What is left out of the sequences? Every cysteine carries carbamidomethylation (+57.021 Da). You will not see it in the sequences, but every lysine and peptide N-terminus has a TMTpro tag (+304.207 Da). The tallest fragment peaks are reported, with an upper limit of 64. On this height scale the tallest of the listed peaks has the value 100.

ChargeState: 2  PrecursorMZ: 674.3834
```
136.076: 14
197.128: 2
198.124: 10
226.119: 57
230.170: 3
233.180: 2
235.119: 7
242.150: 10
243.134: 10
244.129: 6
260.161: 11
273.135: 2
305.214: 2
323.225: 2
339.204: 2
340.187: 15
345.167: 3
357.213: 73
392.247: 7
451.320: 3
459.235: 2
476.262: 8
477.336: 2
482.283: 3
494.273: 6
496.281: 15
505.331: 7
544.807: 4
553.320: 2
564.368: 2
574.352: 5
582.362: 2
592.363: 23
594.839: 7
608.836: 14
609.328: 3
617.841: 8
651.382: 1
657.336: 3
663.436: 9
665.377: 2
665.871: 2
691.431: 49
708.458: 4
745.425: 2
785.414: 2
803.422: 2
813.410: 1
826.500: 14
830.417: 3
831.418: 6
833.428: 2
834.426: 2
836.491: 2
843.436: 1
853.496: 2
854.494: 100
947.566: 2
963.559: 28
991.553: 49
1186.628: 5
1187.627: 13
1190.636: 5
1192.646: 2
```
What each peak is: y_2 = 260.16, y_3 = 357.21, y_4 = 494.27, y_5 = 657.34, y_7 = 843.44, b_1 = 392.25, b_2 = 505.33, b_3 = 592.36, b_4 = 691.43, b_5 = 854.49, b_6 = 991.55, b_6(2+) = 496.28, b_7(2+) = 544.81, b_8(2+) = 608.84, y_2-18 = 242.15, y_2-17 = 243.13, y_3-18 = 339.20, y_3-17 = 340.19, y_4-18 = 476.26, b_3-18 = 574.35, b_5-18 = 836.49, a_2 = 477.34, a_3 = 564.37, a_4 = 663.44, a_5 = 826.50, a_6 = 963.56, prec-18(2+) = 665.38, prec-17(2+) = 665.87, int. PQ-28 = 198.12, int. PQ = 226.12, int. HP = 235.12, immonium Y = 136.08, tag ion = 305.21
Candidate peptides:
  SLSVYHPQL (high, 99%)
Chemical formula: C56[13C]7H99N13[15N]2O17
Calculated monoisotopic mass: 1346.7519 Da
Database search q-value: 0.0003
Precursor neutral mass: 1346.752 Da
Termini: one end was not made by the enzyme
Residues whose order the peaks leave open: none

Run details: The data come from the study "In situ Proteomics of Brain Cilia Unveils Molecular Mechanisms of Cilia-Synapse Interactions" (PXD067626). Sample species: Mus musculus. Sample details: extract: streptavidin-enriched biotinylated proteins; fraction: fraction 6. The digesting enzyme was trypsin. Dissociation method: HCD.